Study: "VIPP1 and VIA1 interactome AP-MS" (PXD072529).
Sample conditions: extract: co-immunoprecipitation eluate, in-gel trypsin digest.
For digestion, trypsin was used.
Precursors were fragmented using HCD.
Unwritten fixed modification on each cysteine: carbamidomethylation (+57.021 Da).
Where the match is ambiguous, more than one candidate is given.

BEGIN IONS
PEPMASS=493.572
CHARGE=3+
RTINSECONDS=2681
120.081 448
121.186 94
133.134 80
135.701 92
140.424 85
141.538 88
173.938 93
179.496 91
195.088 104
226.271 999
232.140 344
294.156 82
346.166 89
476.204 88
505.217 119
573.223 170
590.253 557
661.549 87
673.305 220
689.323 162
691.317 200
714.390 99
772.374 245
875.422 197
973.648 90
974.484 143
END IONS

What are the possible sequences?
  FYGHVSVVNEDGR (99%)

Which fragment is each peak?
120.081 imm. F, 195.088 internal GH, 232.140 y2, 294.156 internal GHV, 346.166 b6(2+), 476.204 y4, 505.217 b4, 573.223 y5-NH3, 590.253 y5, 673.305 b6-H2O, 689.323 y6, 691.317 b6, 772.374 b7-H2O, 875.422 y8, 974.484 y9

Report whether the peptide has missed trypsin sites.
No.